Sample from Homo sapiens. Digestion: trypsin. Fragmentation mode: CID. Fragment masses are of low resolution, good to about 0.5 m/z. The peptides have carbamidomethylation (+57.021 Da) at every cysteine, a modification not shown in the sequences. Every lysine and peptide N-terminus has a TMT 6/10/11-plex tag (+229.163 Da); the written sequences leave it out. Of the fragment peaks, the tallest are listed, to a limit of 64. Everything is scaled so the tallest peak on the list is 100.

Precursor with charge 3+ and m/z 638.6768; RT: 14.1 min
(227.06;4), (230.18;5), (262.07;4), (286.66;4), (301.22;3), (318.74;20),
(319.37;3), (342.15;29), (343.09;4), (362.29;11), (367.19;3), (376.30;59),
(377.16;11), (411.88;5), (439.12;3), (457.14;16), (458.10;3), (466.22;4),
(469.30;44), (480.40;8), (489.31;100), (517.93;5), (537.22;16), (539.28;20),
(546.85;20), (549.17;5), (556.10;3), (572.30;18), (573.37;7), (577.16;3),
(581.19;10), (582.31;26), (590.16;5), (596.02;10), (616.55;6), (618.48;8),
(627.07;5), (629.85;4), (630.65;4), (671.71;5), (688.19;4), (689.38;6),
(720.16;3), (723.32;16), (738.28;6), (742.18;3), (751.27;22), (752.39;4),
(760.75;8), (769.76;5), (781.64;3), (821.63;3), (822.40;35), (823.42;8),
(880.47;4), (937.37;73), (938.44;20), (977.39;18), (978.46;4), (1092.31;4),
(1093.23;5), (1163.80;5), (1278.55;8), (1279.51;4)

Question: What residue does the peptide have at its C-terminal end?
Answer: Lysine, i.e. K.

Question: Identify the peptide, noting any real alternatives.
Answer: HVAWVDPEDPYK
How sure: 0.99

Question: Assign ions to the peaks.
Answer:
539.28,y2
318.74,y3 2+
751.27,y4
880.47,y5
977.39,y6
489.31,y6 2+
546.85,y7 2+
596.02,y8 2+
689.38,y9 2+
367.19,b1
466.22,b2
537.22,b3
723.32,b4
362.29,b4 2+
822.40,b5
937.37,b6
469.30,b6 2+
517.93,b7 2+
582.31,b8 2+
1278.55,b9
688.19,b10 2+
769.76,b11 2+
480.40,y6-H2O 2+
760.75,b11-H2O 2+
376.30,y1 or y4 2+
752.39,y4 13C
823.42,b5 13C
938.44,b6 13C
978.46,y6 13C
1279.51,b9 13C

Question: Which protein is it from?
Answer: Acetyl-CoA carboxylase 1 (ACACA, Q13085), residues 1735 to 1746.

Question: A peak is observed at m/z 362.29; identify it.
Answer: The identity of the m/z 362.29 peak is b4 2+: the first 4 residues (HVAW), charge 2+.

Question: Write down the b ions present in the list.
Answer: b1, b2, b3, b4, b5, b6, b7, b8, b9, b10 and b11.